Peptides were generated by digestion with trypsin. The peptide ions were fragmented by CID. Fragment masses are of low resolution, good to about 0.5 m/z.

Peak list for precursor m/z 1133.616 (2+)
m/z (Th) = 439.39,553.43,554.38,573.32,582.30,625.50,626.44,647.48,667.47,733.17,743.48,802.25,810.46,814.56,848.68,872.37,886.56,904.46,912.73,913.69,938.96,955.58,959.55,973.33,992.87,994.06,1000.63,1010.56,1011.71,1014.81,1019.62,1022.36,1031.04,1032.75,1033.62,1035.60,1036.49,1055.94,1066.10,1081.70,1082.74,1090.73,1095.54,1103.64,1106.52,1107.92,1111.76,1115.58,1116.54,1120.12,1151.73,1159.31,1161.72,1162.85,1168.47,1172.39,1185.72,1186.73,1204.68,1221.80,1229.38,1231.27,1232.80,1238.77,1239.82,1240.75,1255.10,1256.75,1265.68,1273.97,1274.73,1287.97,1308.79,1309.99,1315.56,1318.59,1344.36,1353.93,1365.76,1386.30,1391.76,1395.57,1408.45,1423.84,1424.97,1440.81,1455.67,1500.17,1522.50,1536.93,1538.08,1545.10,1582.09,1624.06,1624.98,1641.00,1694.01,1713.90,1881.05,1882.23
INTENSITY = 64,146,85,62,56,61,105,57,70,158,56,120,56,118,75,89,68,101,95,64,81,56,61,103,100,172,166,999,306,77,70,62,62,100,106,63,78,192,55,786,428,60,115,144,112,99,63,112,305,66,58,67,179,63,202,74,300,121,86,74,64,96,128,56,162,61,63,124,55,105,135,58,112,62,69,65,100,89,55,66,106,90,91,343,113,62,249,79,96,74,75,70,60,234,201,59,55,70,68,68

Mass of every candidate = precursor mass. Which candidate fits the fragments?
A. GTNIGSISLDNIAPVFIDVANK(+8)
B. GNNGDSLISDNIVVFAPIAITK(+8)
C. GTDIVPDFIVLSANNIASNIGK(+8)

A - GTNIGSISLDNIAPVFIDVANK(+8). How many b and y ions does each candidate match? 16 for A, 5 for B and 3 for C.

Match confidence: high, 99%
Labelled peaks:
439.39,y4
554.38,y5
625.50,b7-H2O
626.44,b7-NH3
667.47,y6
814.56,y7
912.73,y17++
1010.56,y9
1011.71,y9 iso1
1081.70,y10
1082.74,y10 iso1
1185.72,b12
1186.73,b12 iso1
1238.77,b13-H2O
1256.75,b13
1308.79,y12
1309.99,y12 iso1
1353.93,b14
1423.84,y13
1424.97,y13 iso1
1536.93,y14
1538.08,y14 iso1
1624.06,y15
1624.98,y15 iso1
1881.05,y18
1882.23,y18 iso1